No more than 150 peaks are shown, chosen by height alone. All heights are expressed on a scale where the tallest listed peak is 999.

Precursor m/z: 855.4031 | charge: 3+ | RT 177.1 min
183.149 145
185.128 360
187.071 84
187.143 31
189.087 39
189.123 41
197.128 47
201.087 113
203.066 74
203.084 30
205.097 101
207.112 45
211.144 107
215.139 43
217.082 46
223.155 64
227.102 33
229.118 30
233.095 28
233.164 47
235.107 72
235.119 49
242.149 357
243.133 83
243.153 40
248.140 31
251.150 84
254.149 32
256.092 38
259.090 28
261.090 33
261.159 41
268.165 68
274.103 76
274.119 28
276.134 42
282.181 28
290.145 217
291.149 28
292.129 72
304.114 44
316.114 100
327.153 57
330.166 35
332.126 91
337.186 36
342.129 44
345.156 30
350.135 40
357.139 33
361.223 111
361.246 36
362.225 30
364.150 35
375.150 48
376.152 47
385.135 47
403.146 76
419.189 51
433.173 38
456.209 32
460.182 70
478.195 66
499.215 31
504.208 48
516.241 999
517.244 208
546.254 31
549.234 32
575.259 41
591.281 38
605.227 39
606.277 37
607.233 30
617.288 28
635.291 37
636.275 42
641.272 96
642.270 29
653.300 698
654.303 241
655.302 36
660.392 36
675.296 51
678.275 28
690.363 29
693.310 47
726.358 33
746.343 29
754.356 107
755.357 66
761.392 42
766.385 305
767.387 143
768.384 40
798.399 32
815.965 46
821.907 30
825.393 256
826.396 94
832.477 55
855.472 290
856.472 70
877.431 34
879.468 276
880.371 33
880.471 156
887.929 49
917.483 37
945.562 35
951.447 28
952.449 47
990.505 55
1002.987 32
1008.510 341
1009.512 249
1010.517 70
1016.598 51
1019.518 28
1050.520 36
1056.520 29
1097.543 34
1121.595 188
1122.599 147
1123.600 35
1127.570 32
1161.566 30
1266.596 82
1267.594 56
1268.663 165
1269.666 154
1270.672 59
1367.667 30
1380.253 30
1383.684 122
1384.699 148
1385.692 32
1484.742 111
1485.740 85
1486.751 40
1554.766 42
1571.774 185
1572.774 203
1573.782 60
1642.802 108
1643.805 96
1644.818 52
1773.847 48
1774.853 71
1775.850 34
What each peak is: 516.241 -> y4, 653.300 -> y5, 185.128 -> b2, 242.149 -> b3, 1008.510 -> y8, 766.385 -> y6, 879.468 -> y7, 1009.512 -> y8 isotope, 654.303 -> y5 isotope, 290.145 -> y2, 517.244 -> y4 isotope, 1572.774 -> y13 isotope, 1121.595 -> y9, 1571.774 -> y13, 1268.663 -> y10, 880.471 -> y7 isotope, 1269.666 -> y10 isotope, 1384.699 -> y11 isotope, 1122.599 -> y9 isotope, 767.387 -> y6 isotope, 1383.684 -> y11, 201.087 -> int. AE, 1484.742 -> y12, 1642.802 -> y14, 205.097 -> int. GF, 316.114 -> int. DAE, 1643.805 -> y14 isotope, 332.126 -> int. AEM, 1485.740 -> y12 isotope, 251.150 -> int. IH, 187.071 -> int. DA, 243.133 -> int. LE, 403.146 -> int. SDAE, 274.103 -> int. SDA, 203.066 -> int. SD, 292.129 -> int. GFS, 235.107 -> int. FS, 1774.853 -> y15 isotope, 1010.517 -> y8 2nd isotope, 223.155 -> int. IH-CO, 1573.782 -> y13 2nd isotope, 1270.672 -> y10 2nd isotope, 327.153 -> y5++, 990.505 -> y8-H2O, 1644.818 -> y14 2nd isotope, 419.189 -> y3, 235.119 -> int. HP, 375.150 -> int. ASTD, 1773.847 -> y15, 233.164 -> int. FL-CO, 217.082 -> int. TD, 207.112 -> int. FS-CO, 304.114 -> int. STD, 342.129 -> int. PED, 215.139 -> int. LE-CO, 636.275 -> y5-NH3, 276.134 -> int. AGF, 261.159 -> int. FL, 350.135 -> int. FSD, 768.384 -> y6 2nd isotope, 1486.751 -> y12 2nd isotope, 243.153 -> b3 isotope, 189.087 -> int. ST, 591.281 -> b6, 256.092 -> int. SDA-H2O, 635.291 -> y5-H2O, 655.302 -> y5 2nd isotope, 1123.600 -> y9 2nd isotope, 364.150 -> int. TDF, 1775.850 -> y15 2nd isotope, 227.102 -> int. PE, 261.090 -> int. EM, 1385.692 -> y11 2nd isotope, 499.215 -> y4-NH3, 821.907 -> y14++, 203.084 -> int. MA, 233.095 -> int. EM-CO, 274.119 -> int. GFS-H2O, 291.149 -> y2 isotope
Best candidate: IAGFSDAEMASTDFLELIHPEDR (0.99)
Error: -1.0 ppm; Intensity explained: 71%; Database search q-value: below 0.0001; Organism: Chlorobaculum tepidum; Neutral mass: 2563.187 Da; Stretches of unproven order: I1-A2, F4-D6, A7-E8, D22-R23

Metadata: Sample: Chlorobaculum tepidum TLS. Conditions of this sample: material: whole cell lysate; time: 40 hours post incubation. The proteins underwent trypsin digestion. Fragmented by HCD.